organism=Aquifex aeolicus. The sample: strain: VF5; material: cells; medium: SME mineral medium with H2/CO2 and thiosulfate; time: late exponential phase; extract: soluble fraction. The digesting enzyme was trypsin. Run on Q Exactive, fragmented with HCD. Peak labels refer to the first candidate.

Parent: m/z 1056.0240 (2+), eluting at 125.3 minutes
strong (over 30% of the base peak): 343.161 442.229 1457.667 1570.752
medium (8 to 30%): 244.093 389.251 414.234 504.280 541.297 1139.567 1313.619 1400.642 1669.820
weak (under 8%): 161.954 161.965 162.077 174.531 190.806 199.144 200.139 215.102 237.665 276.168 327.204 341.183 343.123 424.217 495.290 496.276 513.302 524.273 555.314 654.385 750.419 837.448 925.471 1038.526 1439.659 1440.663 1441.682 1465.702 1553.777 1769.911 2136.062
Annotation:
y2	276.17
y3	389.25
y4	504.28
y6	750.42
y7	837.45
y9	1038.53
y10	1139.57
y11	1313.62
y12	1400.64
y13	1457.67
y14	1570.75
y15	1669.82
b2	215.10
b3	343.16
b4	442.23
b5	541.30
b6	654.39
y13-H2O	1439.66
y13-NH3	1440.66
b4-H2O	424.22
b5-NH3	524.27
a4	414.23
a5	513.30
VV internal	199.14
DQ internal	244.09
QVV internal	327.20
Interpretation: VDQVVIGSC[Propionamide]TNSSFVDLTR
Probability correct: 0.90
Not ruled out: nothing close
Precursor mass error: -1.4 ppm | Bond coverage: 14 of 18 | Protein: Aconitate hydratase A (aco, O67656) | Location: 290-308 | Observed mass: 2110.033 Da | Residues the ladder does not order: V1-D2, N11-S12, F14-V15, T18-R19